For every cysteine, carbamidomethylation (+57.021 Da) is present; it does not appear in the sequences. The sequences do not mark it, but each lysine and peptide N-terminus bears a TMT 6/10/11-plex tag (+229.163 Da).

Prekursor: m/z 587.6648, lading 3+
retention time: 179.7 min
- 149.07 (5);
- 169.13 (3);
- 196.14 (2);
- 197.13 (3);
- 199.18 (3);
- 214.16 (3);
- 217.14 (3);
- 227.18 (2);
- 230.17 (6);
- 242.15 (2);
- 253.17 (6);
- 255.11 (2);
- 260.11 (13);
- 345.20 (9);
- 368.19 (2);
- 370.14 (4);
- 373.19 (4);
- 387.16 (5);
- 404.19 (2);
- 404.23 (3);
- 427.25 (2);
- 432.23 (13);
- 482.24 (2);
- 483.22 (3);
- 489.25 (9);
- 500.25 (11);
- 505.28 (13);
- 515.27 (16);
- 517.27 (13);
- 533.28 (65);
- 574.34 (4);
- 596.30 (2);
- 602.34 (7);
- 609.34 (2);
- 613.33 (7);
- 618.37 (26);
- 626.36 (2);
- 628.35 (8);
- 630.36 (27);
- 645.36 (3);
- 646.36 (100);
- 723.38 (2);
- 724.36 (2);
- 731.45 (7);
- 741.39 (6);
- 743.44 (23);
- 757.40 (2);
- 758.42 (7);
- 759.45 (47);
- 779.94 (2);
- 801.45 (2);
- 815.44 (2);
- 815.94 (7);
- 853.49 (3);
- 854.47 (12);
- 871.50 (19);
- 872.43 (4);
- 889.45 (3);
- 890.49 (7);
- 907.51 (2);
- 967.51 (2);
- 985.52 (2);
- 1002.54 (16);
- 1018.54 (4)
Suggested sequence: DSTLIMQLLRDNL (0.99)
Modifications: only the fixed ones
Elemental formula: C73[13C]4H134N19[15N]O24S
Mass error: +1.2 ppm
Precursor neutral mass: 1759.973 Da
Cleavage: one end was not made by the enzyme
Order not shown by the fragments: R10-D11
Fragment ions:
- 149.07 (5) = none;
- 169.13 (3) = none;
- 196.14 (2) = none;
- 197.13 (3) = none;
- 199.18 (3) = internal LI-CO;
- 214.16 (3) = internal QL-CO;
- 217.14 (3) = none;
- 227.18 (2) = internal LI;
- 230.17 (6) = intact tag;
- 242.15 (2) = internal QL;
- 253.17 (6) = none;
- 255.11 (2) = none;
- 260.11 (13) = internal MQ;
- 345.20 (9) = b1+;
- 368.19 (2) = none;
- 370.14 (4) = none;
- 373.19 (4) = internal IMQ;
- 387.16 (5) = none;
- 404.19 (2) = none;
- 404.23 (3) = a2+;
- 427.25 (2) = y7-H2O++;
- 432.23 (13) = b2+;
- 482.24 (2) = none;
- 483.22 (3) = none;
- 489.25 (9) = none;
- 500.25 (11) = y4-NH3+;
- 505.28 (13) = a3+;
- 515.27 (16) = b3-H2O+;
- 517.27 (13) = y4+;
- 533.28 (65) = b3+;
- 574.34 (4) = none;
- 596.30 (2) = none;
- 602.34 (7) = none;
- 609.34 (2) = none;
- 613.33 (7) = y5-NH3+;
- 618.37 (26) = a4+;
- 626.36 (2) = none;
- 628.35 (8) = b4-H2O+;
- 630.36 (27) = y5+;
- 645.36 (3) = none;
- 646.36 (100) = b4+;
- 723.38 (2) = none;
- 724.36 (2) = none;
- 731.45 (7) = a5+;
- 741.39 (6) = none;
- 743.44 (23) = y6+;
- 757.40 (2) = none;
- 758.42 (7) = b11++;
- 759.45 (47) = b5+;
- 779.94 (2) = none;
- 801.45 (2) = none;
- 815.44 (2) = b12++;
- 815.94 (7) = none;
- 853.49 (3) = y7-H2O+;
- 854.47 (12) = y7-NH3+;
- 871.50 (19) = y7+;
- 872.43 (4) = none;
- 889.45 (3) = none;
- 890.49 (7) = b6+;
- 907.51 (2) = none;
- 967.51 (2) = none;
- 985.52 (2) = y8-NH3+;
- 1002.54 (16) = y8+;
- 1018.54 (4) = b7+

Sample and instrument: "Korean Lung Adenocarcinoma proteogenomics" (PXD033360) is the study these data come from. Species of origin: Homo sapiens. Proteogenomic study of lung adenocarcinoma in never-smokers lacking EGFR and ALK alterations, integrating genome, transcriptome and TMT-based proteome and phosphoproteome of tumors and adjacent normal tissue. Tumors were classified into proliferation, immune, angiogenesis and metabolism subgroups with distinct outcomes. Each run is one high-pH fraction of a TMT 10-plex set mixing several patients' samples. The sample: material: lung tissue; clinical group: never-smoker lung adenocarcinoma without EGFR or ALK alteration; extract: tryptic peptides, high-pH reversed-phase fraction, global proteome; fraction: 16. The proteins had been digested by trypsin. Spectra were recorded on Q Exactive using HCD fragmentation.